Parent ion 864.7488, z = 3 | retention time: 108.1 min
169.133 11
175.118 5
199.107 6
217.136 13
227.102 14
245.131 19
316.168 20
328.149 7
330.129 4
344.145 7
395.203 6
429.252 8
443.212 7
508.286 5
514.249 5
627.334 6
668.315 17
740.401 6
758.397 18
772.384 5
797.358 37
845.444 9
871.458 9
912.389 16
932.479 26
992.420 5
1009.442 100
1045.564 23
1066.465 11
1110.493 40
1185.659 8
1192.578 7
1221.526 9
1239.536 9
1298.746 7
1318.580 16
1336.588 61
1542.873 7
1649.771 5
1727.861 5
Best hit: LMAILDDVIASNPETPDEC[Carbamidomethyl]LYGR (prob. 99%)
Modified residues: carbamidomethylation on C19
Calculated mass: 2591.2247 Da
Mass error: -0.1 ppm
Share of listed intensity explained: 74%
Cleavages seen: 15 of 22
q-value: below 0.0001
Residues whose order the peaks leave open: L1-M2, L5-D7, I9-N12, Y21-G22
Fragment ions:
169.133 11 unknown
175.118 5 y1+
199.107 6 int TP
217.136 13 a2+
227.102 14 int PE
245.131 19 b2+
316.168 20 b3+
328.149 7 int PET
330.129 4 int DDV
344.145 7 int LDD
395.203 6 y3+
429.252 8 b4+
443.212 7 int LDDV
508.286 5 y4+
514.249 5 unknown
627.334 6 unknown
668.315 17 y5+
740.401 6 unknown
758.397 18 unknown
772.384 5 b7+
797.358 37 y6+
845.444 9 unknown
871.458 9 b8+
912.389 16 y7+
932.479 26 unknown
992.420 5 y8-NH3+
1009.442 100 y8+
1045.564 23 unknown
1066.465 11 unknown
1110.493 40 y9+
1185.659 8 unknown
1192.578 7 unknown
1221.526 9 y10-H2O+
1239.536 9 y10+
1298.746 7 unknown
1318.580 16 y11-H2O+
1336.588 61 y11+
1542.873 7 unknown
1649.771 5 unknown
1727.861 5 unknown

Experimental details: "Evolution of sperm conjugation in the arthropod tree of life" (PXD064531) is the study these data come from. Digestion enzyme: trypsin. Measurements were performed with Orbitrap Fusion Lumos as the instrument.